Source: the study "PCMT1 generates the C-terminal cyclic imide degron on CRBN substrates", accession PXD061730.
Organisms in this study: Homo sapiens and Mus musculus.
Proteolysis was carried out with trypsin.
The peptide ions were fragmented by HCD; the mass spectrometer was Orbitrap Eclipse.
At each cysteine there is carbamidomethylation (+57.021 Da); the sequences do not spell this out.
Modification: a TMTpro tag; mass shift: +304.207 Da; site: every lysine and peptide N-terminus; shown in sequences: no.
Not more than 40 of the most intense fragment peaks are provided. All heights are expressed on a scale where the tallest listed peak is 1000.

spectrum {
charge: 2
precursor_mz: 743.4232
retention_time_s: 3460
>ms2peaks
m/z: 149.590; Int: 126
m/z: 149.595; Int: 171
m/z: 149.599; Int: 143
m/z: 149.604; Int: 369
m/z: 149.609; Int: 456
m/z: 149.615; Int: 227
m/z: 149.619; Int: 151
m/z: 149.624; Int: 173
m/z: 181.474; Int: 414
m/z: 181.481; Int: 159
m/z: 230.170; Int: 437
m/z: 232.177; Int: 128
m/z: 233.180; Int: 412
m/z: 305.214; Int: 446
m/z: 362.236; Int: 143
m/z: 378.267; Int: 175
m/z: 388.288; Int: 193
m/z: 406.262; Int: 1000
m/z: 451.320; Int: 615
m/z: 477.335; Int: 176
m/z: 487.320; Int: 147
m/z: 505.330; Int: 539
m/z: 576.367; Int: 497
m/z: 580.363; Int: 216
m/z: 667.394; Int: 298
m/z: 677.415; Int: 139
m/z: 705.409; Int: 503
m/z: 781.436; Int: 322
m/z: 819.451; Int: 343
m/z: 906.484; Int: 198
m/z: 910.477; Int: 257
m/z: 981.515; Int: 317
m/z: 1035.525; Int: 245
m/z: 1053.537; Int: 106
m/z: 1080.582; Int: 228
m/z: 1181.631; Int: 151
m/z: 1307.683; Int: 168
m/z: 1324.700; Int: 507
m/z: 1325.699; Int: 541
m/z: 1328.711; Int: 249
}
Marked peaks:
* 305.214 = intact tag
* 378.267 = a1
* 406.262 = b1
* 451.320 = y1
* 477.335 = a2
* 487.320 = b2-H2O
* 505.330 = b2
* 576.367 = b3
* 580.363 = y2
* 667.394 = y3
* 677.415 = a4
* 705.409 = b4
* 781.436 = y4
* 819.451 = b5
* 906.484 = b6
* 910.477 = y5
* 981.515 = y6
* 1035.525 = b7
* 1080.582 = y7
Suggested sequence: TVAENSEK 0.99
Formula: C51[13C]14H110N12[15N]4O22
Calculated monoisotopic mass: 1484.8332 Da
Matched intensity: 55%
Bond coverage: 7 of 7
Stretches of unproven order: none